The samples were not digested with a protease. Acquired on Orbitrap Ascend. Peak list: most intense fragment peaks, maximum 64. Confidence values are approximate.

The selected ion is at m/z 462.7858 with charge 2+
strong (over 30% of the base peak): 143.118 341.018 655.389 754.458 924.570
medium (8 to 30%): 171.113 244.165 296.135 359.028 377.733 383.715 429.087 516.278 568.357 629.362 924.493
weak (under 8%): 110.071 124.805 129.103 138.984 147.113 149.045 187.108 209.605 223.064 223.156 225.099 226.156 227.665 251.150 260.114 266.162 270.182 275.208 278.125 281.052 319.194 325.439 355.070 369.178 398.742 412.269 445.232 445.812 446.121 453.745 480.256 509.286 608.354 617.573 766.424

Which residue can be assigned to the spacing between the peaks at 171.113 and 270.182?
With a residue mass of 99.068, valine (V) matches the gap of 99.069.

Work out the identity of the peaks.
147.113 -> y1 +K, 275.208 -> y2 +K, 412.269 -> y3 +H, 568.357 -> y5 +GV, 655.389 -> y6 +S, 754.458 -> y7 +V, 377.733 -> y7²⁺, 171.113 -> b2 +AV, 270.182 -> b3 +V, 129.103 -> y1-H2O, 319.194 -> y6-H2O²⁺, 143.118 -> a2, 924.570 -> precursor, 110.071 -> immonium H

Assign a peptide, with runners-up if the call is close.
AVVSGVHKK - confident, 99%
Apparently also in the isolation window: ASHIASNPK/2 at m/z 462.75, with 244.165 -> y2, 296.135 -> b3, 480.256 -> b5, 516.278 -> y5, 629.362 -> y6, 766.424 -> y7